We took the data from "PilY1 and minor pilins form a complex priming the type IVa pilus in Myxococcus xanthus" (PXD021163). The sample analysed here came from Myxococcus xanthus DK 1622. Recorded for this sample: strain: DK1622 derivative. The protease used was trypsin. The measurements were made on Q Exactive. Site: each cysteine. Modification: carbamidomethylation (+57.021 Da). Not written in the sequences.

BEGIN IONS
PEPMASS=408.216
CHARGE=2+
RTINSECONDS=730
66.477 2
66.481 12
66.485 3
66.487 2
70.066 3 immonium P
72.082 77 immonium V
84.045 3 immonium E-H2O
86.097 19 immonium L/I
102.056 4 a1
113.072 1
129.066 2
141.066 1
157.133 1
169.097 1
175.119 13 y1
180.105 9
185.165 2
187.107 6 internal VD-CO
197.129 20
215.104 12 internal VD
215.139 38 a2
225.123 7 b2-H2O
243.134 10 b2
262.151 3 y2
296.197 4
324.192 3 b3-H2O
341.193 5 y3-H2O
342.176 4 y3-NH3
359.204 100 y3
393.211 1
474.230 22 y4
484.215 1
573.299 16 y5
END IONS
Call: ELVDPSR
Match confidence: 99%
Competing matches: none
Elemental formula: C34H58N10O13
Taxon: Myxococcus xanthus
Measured neutral mass: 814.417 Da
Order not fixed by the main ion series: E1-L2